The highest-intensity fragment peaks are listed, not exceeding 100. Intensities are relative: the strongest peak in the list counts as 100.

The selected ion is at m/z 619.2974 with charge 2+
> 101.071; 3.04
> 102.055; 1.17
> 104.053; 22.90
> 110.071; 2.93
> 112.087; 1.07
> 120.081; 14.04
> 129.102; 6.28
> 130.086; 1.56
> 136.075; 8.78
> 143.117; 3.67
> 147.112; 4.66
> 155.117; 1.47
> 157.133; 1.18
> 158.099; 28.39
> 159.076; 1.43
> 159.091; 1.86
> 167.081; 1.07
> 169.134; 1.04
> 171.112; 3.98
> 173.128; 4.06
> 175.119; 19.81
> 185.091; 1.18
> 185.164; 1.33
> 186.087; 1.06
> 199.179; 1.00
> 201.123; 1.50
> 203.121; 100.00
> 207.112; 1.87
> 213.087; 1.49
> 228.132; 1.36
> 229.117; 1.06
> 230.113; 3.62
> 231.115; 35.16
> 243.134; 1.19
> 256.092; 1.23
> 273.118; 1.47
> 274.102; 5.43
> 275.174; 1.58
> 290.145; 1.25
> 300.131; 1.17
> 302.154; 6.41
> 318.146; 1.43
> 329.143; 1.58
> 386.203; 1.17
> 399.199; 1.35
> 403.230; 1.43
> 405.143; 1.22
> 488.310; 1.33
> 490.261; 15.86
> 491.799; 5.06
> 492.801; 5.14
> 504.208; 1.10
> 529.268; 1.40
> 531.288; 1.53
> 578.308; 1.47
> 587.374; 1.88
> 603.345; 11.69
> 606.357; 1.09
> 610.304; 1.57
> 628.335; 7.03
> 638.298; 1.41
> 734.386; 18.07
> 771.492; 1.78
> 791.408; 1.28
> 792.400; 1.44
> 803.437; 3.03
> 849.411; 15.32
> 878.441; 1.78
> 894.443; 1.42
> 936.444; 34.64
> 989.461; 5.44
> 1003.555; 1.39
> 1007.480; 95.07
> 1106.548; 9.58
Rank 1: MVASDMISLDR
Estimated probability: 0.99
Elemental formula: C50H88N14O18S2 | Monoisotopic mass: 1236.5842 Da | Error: -3.2 ppm | Explained intensity: 75% | Cleavages seen: 10 of 10 | Protein match: N-acetylgalactosaminyltransferase 7 (GALNT7, Q86SF2) | Protein positions: 177-187 | Species: Homo sapiens
Peak labels: 203.121 a2, 1007.480 y9, 231.115 b2, 936.444 y8, 104.053 imm(M), 175.119 y1, 734.386 y6, 490.261 y4, 849.411 y7, 603.345 y5, 1106.548 y10, 302.154 b3, 989.461 y9-H2O, 274.102 int(ASD), 173.128 int(IS-CO), 171.112 int(VA), 143.117 int(VA-CO), 201.123 int(IS), 273.118 y2-NH3, 403.230 y3, 159.076 int(AS), 290.145 y2, 256.092 int(ASD-H2O), 405.143 int(ASDM), 386.203 y3-NH3, 504.208 b5, 112.087 imm(R-NH3), 229.117 int(LD)

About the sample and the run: Organism of origin: Homo sapiens. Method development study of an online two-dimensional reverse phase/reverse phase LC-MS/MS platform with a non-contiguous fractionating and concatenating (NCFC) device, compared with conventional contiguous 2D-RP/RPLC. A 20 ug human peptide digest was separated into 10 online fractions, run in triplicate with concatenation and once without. Experimental condition: fraction: 06. The fragmentation method was HCD.